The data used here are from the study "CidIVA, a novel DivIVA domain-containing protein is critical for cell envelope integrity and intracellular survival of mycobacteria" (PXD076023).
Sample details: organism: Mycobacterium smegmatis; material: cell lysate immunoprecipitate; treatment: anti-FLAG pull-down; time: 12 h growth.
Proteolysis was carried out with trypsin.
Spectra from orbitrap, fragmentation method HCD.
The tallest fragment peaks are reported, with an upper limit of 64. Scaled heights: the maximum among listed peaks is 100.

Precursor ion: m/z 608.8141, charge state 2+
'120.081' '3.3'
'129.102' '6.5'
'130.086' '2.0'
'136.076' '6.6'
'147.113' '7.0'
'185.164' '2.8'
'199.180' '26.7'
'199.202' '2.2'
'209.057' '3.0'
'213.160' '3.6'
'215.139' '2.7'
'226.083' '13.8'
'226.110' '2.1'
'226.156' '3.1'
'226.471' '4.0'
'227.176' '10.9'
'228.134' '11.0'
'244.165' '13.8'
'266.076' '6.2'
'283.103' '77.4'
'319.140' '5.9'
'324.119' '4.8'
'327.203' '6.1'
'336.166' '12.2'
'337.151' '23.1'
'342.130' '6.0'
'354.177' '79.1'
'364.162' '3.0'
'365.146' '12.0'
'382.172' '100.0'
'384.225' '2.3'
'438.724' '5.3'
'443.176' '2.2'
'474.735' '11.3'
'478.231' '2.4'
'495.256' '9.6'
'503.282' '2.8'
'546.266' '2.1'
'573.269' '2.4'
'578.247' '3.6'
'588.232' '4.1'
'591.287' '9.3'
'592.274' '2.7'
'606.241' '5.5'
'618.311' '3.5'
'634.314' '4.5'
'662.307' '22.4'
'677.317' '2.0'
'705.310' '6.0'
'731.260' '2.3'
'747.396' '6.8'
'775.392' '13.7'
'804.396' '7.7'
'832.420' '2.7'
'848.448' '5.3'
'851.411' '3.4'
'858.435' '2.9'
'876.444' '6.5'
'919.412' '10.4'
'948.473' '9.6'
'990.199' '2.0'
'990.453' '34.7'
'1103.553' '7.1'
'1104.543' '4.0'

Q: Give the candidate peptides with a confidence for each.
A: ILADWDNELK (0.99)

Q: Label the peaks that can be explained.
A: {"y(1)-H2O": 129.102, "y(1)-NH3": 130.086, "y(1)": 147.113, "a(2)": 199.180, "b(2)": 227.176, "y(4)": 503.282, "y(5)": 618.311, "y(6)": 804.396, "y(7)": 919.412, "y(8)": 990.453, "y(9)": 1103.553}

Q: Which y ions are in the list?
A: y1, y4, y5, y6, y7, y8 and y9.